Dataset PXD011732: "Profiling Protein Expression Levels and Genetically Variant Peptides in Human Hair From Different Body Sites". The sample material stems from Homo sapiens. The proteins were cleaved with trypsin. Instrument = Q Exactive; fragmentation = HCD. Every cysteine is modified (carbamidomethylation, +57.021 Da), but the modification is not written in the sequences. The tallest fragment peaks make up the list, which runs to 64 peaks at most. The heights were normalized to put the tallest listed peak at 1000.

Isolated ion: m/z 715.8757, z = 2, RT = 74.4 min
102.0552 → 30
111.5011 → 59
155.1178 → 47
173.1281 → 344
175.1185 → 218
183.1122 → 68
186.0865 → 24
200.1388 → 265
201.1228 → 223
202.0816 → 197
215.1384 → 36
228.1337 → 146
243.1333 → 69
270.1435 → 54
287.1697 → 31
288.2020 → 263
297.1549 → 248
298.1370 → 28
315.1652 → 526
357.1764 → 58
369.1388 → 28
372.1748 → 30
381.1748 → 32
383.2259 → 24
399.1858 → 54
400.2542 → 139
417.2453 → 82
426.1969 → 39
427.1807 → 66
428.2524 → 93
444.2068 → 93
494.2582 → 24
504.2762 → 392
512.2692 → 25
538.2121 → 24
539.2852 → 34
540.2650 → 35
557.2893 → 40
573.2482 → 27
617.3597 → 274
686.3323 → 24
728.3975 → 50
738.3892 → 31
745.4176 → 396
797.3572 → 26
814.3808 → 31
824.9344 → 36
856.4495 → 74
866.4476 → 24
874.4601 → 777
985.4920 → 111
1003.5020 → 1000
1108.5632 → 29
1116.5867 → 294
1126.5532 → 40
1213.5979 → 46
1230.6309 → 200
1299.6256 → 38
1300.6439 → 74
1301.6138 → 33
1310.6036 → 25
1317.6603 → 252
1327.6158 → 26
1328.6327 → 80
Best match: ISNLEEQLSEIR (prob. 99%)
Modifications: none
Error: -3.1 ppm
Protein match: Keratin, type I cuticular Ha7 (KRT37, O76014)
Species: Homo sapiens
Measured neutral mass: 1429.737 Da
Cleavage: one end was not made by the enzyme
Identified fragments: 102.0552: imm E, 173.1281: a2, 175.1185: y1, 183.1122: b2-H2O, 200.1388: int(NL-CO), 201.1228: b2, 202.0816: int(SN), 215.1384: int(LE-CO), 228.1337: int(NL), 243.1333: int(LE), 287.1697: a3, 288.2020: y2, 297.1549: b3-H2O, 298.1370: b3-NH3, 315.1652: b3, 357.1764: int(NLE), 372.1748: int(LEE), 400.2542: a4, 417.2453: y3, 428.2524: b4, 444.2068: int(SNLE), 504.2762: y4, 539.2852: b5-H2O, 540.2650: b5-NH3, 557.2893: b5, 617.3597: y5, 686.3323: b6, 728.3975: y6-NH3, 745.4176: y6, 797.3572: b7-NH3, 856.4495: y7-H2O, 874.4601: y7, 985.4920: y8-H2O, 1003.5020: y8, 1116.5867: y9, 1213.5979: y10-NH3, 1230.6309: y10, 1300.6439: y11-NH3, 1317.6603: y11